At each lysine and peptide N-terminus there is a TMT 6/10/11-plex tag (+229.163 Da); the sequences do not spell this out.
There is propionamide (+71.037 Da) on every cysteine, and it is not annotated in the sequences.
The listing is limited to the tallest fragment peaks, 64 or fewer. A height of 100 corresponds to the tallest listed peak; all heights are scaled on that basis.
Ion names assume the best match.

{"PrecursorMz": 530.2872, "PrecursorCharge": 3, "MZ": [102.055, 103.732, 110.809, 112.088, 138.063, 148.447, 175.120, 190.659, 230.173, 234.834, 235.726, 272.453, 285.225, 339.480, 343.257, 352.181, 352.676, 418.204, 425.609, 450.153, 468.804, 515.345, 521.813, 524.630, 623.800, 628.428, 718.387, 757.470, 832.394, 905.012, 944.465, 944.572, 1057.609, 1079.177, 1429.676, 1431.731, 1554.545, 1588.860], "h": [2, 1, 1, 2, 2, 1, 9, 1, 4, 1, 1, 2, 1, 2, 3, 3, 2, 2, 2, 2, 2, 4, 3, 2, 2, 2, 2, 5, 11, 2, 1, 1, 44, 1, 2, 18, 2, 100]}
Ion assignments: 175.120 -> y1 +R | 418.204 -> y3 +NE | 352.181 -> y5^2 +RE | 832.394 -> y6 +E | 623.800 -> y10^2 | 343.257 -> b1 +L | 515.345 -> b3 +TA | 628.428 -> b4 +L | 757.470 -> b5 +E | 521.813 -> b7^2 +ER | 1588.860 -> prec | 102.055 -> E immonium | 112.088 -> R-NH3 immonium | 230.173 -> intact tag
ID: LTALEERENER
Assignment confidence: 0.99
PTMs: only the fixed ones | Calculated monoisotopic mass: 1587.8419 Da | Bond coverage: 8 of 10 | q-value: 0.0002 | From protein: Spectrin beta chain (Sptbn2, Q68FG2) | Protein positions: 2075-2085 | Protein's organism: Mus musculus | Measured neutral mass: 1587.840 Da

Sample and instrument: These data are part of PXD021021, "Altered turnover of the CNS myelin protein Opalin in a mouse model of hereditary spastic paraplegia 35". Sample from Mus musculus. Sample conditions: material: brain myelin; mixed conditions: wild type and FA2H knockout at 6, 13 and 17 months. Protease used: trypsin. The data come from LTQ Orbitrap Velos. Note that fragments of known charge are reported as if singly charged.